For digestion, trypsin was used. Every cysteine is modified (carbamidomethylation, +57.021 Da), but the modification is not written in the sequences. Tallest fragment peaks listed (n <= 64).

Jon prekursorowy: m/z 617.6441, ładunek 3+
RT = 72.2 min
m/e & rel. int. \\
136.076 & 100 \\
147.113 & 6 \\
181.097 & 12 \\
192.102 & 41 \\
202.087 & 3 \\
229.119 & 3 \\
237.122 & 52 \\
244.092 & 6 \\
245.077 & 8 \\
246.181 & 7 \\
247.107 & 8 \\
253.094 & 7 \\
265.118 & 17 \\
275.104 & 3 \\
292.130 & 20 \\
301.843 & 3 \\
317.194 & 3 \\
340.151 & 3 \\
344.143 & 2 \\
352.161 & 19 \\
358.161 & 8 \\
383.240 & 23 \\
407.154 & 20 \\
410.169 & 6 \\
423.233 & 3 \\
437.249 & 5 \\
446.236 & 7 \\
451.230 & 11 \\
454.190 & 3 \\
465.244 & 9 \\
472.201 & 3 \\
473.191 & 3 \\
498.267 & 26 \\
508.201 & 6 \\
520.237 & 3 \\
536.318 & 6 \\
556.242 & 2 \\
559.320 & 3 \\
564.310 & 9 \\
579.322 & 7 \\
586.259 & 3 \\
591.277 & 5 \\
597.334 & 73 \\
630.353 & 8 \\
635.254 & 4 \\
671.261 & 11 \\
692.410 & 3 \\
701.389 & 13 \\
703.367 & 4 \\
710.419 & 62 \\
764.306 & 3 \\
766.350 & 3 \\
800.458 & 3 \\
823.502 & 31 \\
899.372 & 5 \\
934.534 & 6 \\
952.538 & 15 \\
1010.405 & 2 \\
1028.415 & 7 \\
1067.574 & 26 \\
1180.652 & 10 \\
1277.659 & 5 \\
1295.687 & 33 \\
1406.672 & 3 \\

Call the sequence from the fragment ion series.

Taking the precursor at m/z 617.6441 with its charge of 3+, we get a neutral mass of 1849.910 Da.

y ladder (C-terminus first), start = water + proton (19.018):
y1 147.113: +128.095 = K
y2 246.181: +99.068 = V
y3 383.240: +137.059 = H
y4 498.267: +115.027 = D
y5 597.334: +99.067 = V
y6 710.419: +113.085 = L/I
y7 823.502: +113.083 = L/I
y8 952.538: +129.036 = E
y9 1067.574: +115.036 = D
y10 1180.652: +113.078 = L/I
y11 1295.687: +115.035 = D
From the last y ion to the intact peptide (MH+): 555.23 = a gap, left open

b series (read from the N-terminus; start 1.007, a proton):
b2 265.118: +264.111 = a gap consistent with T + Y
b4 556.242: +291.124 = a gap consistent with Q + Y
b5 671.261: +115.019 = D
b7 899.372: +228.111 = a gap consistent with D + L/I, or E + V, or M + P
b8 1028.415: +129.043 = E

Combined: <264.111><291.124>DLDELLVDHVK. These steps give only the mass of each gap. L = Leu or Ile.

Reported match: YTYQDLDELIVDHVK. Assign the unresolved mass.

264.111: YT, 264.111 by calculation
291.124: YQ, 291.122 by calculation
Its calculated mass is 1849.910 Da, and the precursor gives 1849.910.

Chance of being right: 99%
Matched peaks: immonium Y = 136.076 | y1 = 147.113 | internal DL = 229.119 | a2 = 237.122 | internal QD = 244.092 | internal DE = 245.077 | y2 = 246.181 | b2-18 = 247.107 | internal DH = 253.094 | b2 = 265.118 | internal YQ = 292.130 | internal LDE-18 = 340.151 | internal DLD = 344.143 | internal VDH = 352.161 | internal LDE = 358.161 | y3 = 383.240 | internal YQD = 407.154 | b3-18 = 410.169 | internal VDHV = 451.230 | internal IVDH = 465.244 | internal QDLD = 472.201 | internal DLDE = 473.191 | y4 = 498.267 | internal TYQD = 508.201 | internal YQDL = 520.237 | b4 = 556.242 | y5-18 = 579.322 | y5 = 597.334 | b5 = 671.261 | y6-18 = 692.410 | y12-18^2 = 703.367 | y6 = 710.419 | b6-18 = 766.350 | y7 = 823.502 | b7 = 899.372 | y8-18 = 934.534 | y8 = 952.538 | b8-18 = 1010.405 | b8 = 1028.415 | y9 = 1067.574 | y10 = 1180.652 | y11-18 = 1277.659 | y11 = 1295.687